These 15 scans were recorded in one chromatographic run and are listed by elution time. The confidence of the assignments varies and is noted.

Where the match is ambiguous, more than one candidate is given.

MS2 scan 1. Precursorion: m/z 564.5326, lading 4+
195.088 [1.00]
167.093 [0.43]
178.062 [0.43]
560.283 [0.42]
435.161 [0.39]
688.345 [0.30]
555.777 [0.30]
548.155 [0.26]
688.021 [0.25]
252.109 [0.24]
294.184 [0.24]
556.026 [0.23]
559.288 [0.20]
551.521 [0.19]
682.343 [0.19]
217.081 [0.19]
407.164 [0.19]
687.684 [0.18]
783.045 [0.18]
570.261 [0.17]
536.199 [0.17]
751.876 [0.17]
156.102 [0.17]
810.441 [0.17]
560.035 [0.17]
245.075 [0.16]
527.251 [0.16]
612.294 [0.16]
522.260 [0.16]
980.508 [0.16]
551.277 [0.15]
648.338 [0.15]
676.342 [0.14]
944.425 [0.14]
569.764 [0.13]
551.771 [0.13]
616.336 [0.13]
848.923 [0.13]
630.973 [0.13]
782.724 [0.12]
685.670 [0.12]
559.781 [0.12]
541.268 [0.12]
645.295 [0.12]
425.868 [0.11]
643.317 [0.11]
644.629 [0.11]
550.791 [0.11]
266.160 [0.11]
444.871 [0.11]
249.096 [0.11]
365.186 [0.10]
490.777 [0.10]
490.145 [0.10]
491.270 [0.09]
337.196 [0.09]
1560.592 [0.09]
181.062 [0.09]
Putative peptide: GHGLGHGHEQQHGLGHGHKFK (secure)
Error: +0.4 ppm
Explained intensity: 40%
Measured neutral mass: 2254.101 Da
Peak identities:
- a2, 167.093
- b2, 195.088
- b3, 252.109
- y2, 294.184
- b12+++, 425.868
- b13+++, 444.871
- y9++, 490.777
- b6-H2O, 541.268
- y10-NH3++, 550.791
- precursor-H2O++++, 560.035
- precursor-NH3++++, 560.283
- b11++, 569.764
- b11++ M+1, 570.261
- y17+++, 630.973
- y19+++, 687.684
- y19+++ M+1, 688.021
- y13++, 751.876
- y7, 810.441
- y15++, 848.923

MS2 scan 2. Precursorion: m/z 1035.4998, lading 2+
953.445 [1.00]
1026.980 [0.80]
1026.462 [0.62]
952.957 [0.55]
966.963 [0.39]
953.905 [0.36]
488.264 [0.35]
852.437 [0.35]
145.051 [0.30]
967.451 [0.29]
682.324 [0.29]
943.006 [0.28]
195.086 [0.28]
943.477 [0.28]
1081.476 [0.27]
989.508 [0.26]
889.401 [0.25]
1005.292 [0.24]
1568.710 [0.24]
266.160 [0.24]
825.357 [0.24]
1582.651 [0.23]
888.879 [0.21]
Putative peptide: HGLGHGHEQQHGLGHGHKF (probable)
Error: +0.5 ppm
Explained intensity: 54%
Measured neutral mass: 2068.985 Da
Peak identities:
- b2, 195.086
- internal HK, 266.160
- y4, 488.264
- y8, 852.437
- b18++, 952.957
- b9, 953.445
- y18++, 966.963
- y9, 989.508
- precursor-NH3++, 1026.980
- b10, 1081.476

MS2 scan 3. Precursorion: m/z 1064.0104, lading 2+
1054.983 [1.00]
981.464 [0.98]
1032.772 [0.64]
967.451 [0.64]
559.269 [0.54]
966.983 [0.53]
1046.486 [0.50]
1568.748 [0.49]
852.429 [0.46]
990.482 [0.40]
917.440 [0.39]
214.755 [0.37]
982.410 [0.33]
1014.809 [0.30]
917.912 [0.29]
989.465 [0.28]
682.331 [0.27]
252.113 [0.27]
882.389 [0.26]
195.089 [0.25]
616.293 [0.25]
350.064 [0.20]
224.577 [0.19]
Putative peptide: GHGLGHGHEQQHGLGHGHKF (probable)
Error: +0.3 ppm
Explained intensity: 43%
Measured neutral mass: 2126.006 Da
Peak identities:
- b2, 195.089
- b3, 252.113
- b6, 559.269
- b7, 616.293
- y6, 682.331
- b9, 882.389
- b18++, 917.440
- y18++, 966.983
- b19++, 981.464
- y14, 1568.748

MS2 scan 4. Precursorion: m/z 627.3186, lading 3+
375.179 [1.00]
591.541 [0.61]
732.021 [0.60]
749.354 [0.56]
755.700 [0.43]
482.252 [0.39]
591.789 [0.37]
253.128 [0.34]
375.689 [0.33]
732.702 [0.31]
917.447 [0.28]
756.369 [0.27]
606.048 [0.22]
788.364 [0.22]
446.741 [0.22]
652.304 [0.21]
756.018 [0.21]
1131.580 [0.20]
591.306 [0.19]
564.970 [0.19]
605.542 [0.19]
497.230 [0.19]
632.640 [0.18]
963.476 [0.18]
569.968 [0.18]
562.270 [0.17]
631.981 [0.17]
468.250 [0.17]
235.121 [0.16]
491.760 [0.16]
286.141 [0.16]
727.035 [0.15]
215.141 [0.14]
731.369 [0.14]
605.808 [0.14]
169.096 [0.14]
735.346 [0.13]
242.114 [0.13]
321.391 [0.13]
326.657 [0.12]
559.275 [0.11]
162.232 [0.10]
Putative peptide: VSSKPQAHGAPAPPSGSAPH (probable)
Error: +0.2 ppm
Explained intensity: 41%
Measured neutral mass: 1878.934 Da
Peak identities:
- b2-H2O, 169.096
- internal PSG, 242.114
- y2, 253.128
- y7++, 326.657
- y8++, 375.179
- b9++, 446.741
- b10++, 482.252
- internal PQAHGA, 562.270
- y13++, 591.789
- b13-H2O++, 605.808
- y7, 652.304
- y8, 749.354
- y10, 917.447
- b12, 1131.580

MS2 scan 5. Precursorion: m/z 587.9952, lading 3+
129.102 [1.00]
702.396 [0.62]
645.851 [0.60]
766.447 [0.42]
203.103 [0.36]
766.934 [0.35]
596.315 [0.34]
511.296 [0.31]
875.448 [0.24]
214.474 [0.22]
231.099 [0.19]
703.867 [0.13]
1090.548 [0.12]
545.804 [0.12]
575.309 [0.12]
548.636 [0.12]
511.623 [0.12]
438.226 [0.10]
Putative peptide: TEKLVTSKGDKELRTG (probable)
Error: +0.3 ppm
Explained intensity: 63%
Measured neutral mass: 1760.964 Da
Peak identities:
- a2, 203.103
- b2, 231.099
- y8++, 438.226
- y14+++, 511.296
- y10++, 545.804
- y5, 575.309
- y11++, 596.315
- y12++, 645.851
- y13++, 702.396
- y14++, 766.447
- y8, 875.448

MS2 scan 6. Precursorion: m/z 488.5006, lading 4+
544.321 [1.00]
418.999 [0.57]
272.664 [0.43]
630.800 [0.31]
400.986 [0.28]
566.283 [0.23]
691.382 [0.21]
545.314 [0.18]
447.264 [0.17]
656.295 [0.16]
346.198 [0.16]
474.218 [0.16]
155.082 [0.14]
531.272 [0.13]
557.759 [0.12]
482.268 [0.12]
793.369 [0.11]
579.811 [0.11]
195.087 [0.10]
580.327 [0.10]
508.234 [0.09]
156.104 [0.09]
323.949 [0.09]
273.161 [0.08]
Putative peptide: KESSSHHPGIAEFPSRGK (probable)
Error: +1.3 ppm
Explained intensity: 64%
Measured neutral mass: 1949.973 Da
Peak identities:
- internal PG, 155.082
- y5++, 272.664
- y6++, 346.198
- y4, 447.264
- b9++, 474.218
- y5, 544.321
- b11-NH3++, 557.759
- b11++, 566.283
- y11++, 579.811
- b12++, 630.800
- b6, 656.295
- y6, 691.382
- b7, 793.369

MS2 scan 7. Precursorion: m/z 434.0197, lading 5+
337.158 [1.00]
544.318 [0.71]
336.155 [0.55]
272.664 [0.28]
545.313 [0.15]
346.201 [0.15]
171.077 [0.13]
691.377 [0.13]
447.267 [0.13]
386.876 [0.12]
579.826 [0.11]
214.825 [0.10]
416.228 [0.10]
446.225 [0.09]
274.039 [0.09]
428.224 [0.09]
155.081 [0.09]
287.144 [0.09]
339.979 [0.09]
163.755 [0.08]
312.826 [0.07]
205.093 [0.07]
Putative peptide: NTKESSSHHPGIAEFPSRGK (uncertain)
Measured neutral mass: 2165.062 Da
Peak identities:
- y5++, 272.664
- y6++, 346.201
- y11+++, 386.876
- internal TKES, 446.225
- y4, 447.267
- y5, 544.318
- y11++, 579.826
- y6, 691.377

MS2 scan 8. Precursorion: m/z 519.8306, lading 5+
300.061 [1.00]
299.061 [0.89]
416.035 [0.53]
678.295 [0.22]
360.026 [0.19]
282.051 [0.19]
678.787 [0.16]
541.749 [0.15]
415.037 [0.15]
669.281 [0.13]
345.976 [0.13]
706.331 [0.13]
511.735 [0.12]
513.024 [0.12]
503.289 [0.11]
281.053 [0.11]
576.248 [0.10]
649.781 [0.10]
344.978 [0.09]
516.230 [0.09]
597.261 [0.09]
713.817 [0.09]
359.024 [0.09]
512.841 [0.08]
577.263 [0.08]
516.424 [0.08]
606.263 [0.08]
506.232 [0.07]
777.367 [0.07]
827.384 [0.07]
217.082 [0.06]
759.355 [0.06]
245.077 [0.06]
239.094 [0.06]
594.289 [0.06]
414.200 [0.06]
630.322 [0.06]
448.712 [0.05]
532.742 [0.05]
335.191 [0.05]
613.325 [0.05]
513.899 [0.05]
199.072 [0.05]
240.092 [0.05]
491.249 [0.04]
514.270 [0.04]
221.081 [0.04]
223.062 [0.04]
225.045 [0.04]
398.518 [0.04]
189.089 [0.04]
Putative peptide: ESKSYKMADEAGSEADHEGTHSTK (probable)
Error: -1.0 ppm
Explained intensity: 31%
Measured neutral mass: 2594.117 Da
Peak identities:
- a2, 189.089
- b2-H2O, 199.072
- b2, 217.082
- y3, 335.191
- b4-H2O, 414.200
- y8++, 448.712
- y9++, 506.232
- b9-H2O++, 511.735
- precursor-H2O^5, 516.230
- precursor-NH3^5, 516.424
- y10-H2O++, 532.742
- y10++, 541.749
- b10-H2O++, 576.248
- b5-H2O, 577.263
- y11-H2O++, 597.261
- y11++, 606.263
- y6, 630.322
- y12++, 649.781
- y13-H2O++, 669.281
- y13++, 678.295
- b6-NH3, 706.331
- y14++, 713.817
- y7, 759.355

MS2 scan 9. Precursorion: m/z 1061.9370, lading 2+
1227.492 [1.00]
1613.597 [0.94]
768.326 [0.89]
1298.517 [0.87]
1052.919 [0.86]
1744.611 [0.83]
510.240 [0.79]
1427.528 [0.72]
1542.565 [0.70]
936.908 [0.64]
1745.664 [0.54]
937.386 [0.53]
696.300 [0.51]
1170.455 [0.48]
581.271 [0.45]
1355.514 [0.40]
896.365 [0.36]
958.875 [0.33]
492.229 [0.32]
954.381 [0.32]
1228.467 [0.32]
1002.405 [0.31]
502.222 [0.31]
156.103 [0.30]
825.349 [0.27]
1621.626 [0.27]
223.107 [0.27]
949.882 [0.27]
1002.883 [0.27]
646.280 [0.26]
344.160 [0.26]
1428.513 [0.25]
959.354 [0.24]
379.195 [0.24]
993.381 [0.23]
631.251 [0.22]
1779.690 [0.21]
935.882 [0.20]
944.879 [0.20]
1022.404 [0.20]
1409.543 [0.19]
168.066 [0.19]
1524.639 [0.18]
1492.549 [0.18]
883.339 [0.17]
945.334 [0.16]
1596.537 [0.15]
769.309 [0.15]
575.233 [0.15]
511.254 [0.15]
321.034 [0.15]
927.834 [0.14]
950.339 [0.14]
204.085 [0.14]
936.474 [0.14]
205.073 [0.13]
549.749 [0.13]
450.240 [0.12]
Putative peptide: SYKMADEAGSEADHEGTHST (secure)
Error: +2.3 ppm
Explained intensity: 61%
Measured neutral mass: 2121.859 Da
Peak identities:
- a2, 223.107
- y3, 344.160
- b3, 379.195
- b4-H2O, 492.229
- y5, 502.222
- b4, 510.240
- b5, 581.271
- b6, 696.300
- y7, 768.326
- b7, 825.349
- y8, 883.339
- b8, 896.365
- b18-H2O++, 949.882
- y9, 954.381
- b18++, 958.875
- b19-H2O++, 993.381
- b19++, 1002.405
- b10-H2O, 1022.404
- precursor-H2O++, 1052.919
- y11, 1170.455
- y12, 1227.492
- y13, 1298.517
- b13, 1355.514
- y14-H2O, 1409.543
- y15, 1542.565
- y16, 1613.597
- b15, 1621.626
- b17, 1779.690

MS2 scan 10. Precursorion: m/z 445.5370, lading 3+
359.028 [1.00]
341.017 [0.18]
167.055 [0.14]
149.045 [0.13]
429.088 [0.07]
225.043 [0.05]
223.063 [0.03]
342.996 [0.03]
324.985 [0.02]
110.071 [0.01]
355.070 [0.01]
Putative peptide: LDDDLEHQGGHV (uncertain)
Measured neutral mass: 1333.589 Da
Peak identities:
- H immonium, 110.071

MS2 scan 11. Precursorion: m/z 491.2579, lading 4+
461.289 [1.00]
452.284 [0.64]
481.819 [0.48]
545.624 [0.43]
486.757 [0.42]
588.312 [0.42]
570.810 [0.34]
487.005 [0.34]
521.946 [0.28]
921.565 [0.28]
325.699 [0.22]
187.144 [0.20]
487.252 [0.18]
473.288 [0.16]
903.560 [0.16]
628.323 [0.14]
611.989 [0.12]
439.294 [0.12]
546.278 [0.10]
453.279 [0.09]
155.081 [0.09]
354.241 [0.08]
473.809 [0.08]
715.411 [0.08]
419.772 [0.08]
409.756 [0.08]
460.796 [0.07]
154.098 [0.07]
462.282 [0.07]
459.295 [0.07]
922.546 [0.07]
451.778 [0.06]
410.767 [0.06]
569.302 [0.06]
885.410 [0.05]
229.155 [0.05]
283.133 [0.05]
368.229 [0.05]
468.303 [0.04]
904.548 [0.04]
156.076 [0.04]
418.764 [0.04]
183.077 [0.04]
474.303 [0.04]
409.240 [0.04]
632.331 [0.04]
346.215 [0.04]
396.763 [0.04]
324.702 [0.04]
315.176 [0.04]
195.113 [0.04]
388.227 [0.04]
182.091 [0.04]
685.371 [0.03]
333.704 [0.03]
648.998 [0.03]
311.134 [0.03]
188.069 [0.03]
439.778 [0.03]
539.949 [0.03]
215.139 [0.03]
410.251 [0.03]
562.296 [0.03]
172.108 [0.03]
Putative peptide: QAGAAGSRMNFRPGVLSSR (probable)
Error: +0.6 ppm
Explained intensity: 31%
Measured neutral mass: 1961.002 Da
Peak identities:
- a2, 172.108
- b2-H2O, 182.091
- b2-NH3, 183.077
- b4-NH3, 311.134
- internal RPGV, 410.251
- precursor-H2O++++, 486.757
- precursor-NH3++++, 487.005
- precursor-NH3++++ M+1, 487.252
- y14+++, 521.946
- y15+++, 545.624
- y16+++, 569.302
- y17+++, 588.312
- y18+++, 611.989
- y11++, 632.331
- y7, 715.411

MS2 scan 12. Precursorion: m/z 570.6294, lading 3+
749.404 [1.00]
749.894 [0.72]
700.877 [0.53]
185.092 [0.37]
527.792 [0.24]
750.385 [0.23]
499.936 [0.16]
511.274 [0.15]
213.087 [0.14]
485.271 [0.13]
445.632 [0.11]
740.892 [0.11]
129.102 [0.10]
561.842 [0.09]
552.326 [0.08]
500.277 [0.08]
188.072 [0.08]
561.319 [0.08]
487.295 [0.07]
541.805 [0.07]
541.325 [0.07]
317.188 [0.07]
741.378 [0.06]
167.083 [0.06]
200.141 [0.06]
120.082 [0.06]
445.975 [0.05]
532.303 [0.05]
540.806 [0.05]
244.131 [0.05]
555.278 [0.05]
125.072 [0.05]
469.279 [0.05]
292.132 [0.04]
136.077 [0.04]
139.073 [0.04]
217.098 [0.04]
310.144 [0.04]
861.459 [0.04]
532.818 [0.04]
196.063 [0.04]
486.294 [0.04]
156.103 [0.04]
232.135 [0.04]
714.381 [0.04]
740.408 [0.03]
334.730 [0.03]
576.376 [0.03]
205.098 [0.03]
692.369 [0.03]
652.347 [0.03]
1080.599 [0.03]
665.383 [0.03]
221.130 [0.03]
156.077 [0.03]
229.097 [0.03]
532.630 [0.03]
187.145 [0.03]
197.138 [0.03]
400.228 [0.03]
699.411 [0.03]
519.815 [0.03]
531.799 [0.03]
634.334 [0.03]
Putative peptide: DPPPSRQAGGLSRFPGA (probable)
Error: +1.1 ppm
Explained intensity: 42%
Measured neutral mass: 1708.866 Da
Peak identities:
- F immonium, 120.082
- a2, 185.092
- b2, 213.087
- y3, 244.131
- b3-H2O, 292.132
- b3, 310.144
- y15+++, 499.936
- y6, 634.334
- y13++, 652.347
- y14-NH3++, 692.369
- y14++, 700.877
- y15-H2O++, 740.408
- y15-NH3++, 740.892
- y15++, 749.404
- y9, 861.459

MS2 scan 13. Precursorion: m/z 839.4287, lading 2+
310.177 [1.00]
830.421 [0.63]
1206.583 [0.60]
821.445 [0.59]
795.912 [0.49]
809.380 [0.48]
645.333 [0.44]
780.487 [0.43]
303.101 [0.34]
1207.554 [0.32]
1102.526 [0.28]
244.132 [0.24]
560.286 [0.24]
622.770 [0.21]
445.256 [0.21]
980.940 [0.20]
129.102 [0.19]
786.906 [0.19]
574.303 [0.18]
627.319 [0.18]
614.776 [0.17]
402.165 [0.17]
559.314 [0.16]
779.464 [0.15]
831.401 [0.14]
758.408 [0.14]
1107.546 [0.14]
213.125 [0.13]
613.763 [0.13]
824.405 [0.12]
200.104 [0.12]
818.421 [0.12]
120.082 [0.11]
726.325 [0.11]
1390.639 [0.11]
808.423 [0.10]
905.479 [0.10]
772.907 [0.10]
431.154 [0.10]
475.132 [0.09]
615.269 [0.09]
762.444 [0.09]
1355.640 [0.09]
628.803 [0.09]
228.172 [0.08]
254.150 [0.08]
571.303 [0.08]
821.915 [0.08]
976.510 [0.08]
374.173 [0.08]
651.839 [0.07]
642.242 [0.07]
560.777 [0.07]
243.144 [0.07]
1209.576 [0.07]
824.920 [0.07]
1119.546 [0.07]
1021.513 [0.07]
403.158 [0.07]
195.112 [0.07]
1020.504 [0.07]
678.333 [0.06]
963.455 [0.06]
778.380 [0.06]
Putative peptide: AGAAGSRMNFRPGVLSS (probable)
Error: +0.7 ppm
Explained intensity: 22%
Measured neutral mass: 1676.843 Da
Peak identities:
- F immonium, 120.082
- b3, 200.104
- internal PGV, 254.150
- y6, 559.314
- b11++, 560.286
- b7, 571.303
- b13-NH3++, 628.803
- b14-NH3++, 678.333
- b16-NH3++, 778.380
- b16++, 786.906
- precursor-H2O++, 830.421
- b10, 963.455
- y9, 976.510
- b11-NH3, 1102.526
- y10, 1107.546
- b11, 1119.546
- b14-NH3, 1355.640

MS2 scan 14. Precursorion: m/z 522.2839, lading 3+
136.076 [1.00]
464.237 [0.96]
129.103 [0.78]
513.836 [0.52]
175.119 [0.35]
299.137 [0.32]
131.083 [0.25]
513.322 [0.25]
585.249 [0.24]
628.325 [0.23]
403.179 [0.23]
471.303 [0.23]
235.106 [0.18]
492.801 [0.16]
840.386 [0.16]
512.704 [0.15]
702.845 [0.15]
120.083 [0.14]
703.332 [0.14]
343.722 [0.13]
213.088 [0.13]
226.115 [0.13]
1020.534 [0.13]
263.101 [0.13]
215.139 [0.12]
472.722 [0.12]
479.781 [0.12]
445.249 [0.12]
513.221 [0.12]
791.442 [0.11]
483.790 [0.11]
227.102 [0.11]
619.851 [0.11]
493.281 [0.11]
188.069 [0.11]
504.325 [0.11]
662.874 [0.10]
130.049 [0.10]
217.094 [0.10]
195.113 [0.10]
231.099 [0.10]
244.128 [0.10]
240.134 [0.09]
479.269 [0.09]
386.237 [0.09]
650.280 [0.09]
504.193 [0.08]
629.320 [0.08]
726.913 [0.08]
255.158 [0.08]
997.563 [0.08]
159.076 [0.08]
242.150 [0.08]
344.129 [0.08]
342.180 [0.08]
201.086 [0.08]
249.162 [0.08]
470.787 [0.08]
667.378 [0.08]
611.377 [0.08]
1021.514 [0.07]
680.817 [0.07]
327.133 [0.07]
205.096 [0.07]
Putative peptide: YYLQGAKIPKPEAS (probable)
Error: +0.1 ppm
Explained intensity: 20%
Measured neutral mass: 1563.830 Da
Peak identities:
- Y immonium, 136.076
- y2-H2O, 159.076
- a2, 299.137
- b2, 327.133
- y4, 403.179
- y12++, 619.851
- y6, 628.325
- y10, 997.563

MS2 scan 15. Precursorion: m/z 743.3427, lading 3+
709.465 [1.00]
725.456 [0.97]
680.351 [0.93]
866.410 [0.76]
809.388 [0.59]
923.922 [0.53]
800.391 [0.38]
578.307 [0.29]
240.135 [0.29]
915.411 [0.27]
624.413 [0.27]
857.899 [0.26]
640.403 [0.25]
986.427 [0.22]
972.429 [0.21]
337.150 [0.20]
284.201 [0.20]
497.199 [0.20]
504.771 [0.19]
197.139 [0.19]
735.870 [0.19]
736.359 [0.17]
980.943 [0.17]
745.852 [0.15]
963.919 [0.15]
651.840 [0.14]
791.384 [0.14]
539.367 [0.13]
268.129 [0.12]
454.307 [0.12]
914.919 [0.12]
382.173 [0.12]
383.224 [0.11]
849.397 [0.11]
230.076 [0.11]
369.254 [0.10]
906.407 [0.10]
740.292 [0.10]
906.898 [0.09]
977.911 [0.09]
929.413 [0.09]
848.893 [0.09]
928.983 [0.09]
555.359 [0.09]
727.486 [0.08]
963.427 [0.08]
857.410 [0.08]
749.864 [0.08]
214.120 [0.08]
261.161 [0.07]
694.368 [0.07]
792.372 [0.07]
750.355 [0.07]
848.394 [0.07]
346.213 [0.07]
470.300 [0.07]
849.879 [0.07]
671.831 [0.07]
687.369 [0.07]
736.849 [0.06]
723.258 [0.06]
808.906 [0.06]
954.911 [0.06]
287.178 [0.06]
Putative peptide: [-17.0265]-QGVNDNEEGFFSARGHRPLD (secure)
Error: +0.9 ppm
Explained intensity: 52%
Measured neutral mass: 2227.006 Da
Peak identities:
- internal VN, 214.120
- internal ND, 230.076
- a3, 240.135
- b3, 268.129
- b4, 382.173
- b5, 497.199
- y9++, 504.771
- y10++, 578.307
- y11++, 651.840
- y12-NH3++, 671.831
- y12++, 680.351
- y6, 694.368
- b7-NH3, 723.258
- y13-H2O++, 735.870
- y13-NH3++, 736.359
- b7, 740.292
- y14-H2O++, 800.391
- y14++, 809.388
- y15-H2O++, 857.410
- y15-NH3++, 857.899
- y15++, 866.410
- y16-H2O++, 914.919
- y16-NH3++, 915.411
- y16++, 923.922
- y17-NH3++, 972.429
- y17++, 980.943

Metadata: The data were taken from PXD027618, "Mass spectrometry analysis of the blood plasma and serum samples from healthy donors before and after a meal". Sample from Homo sapiens. The experiment did not involve protease digestion of the sample. Measured on Q Exactive HF.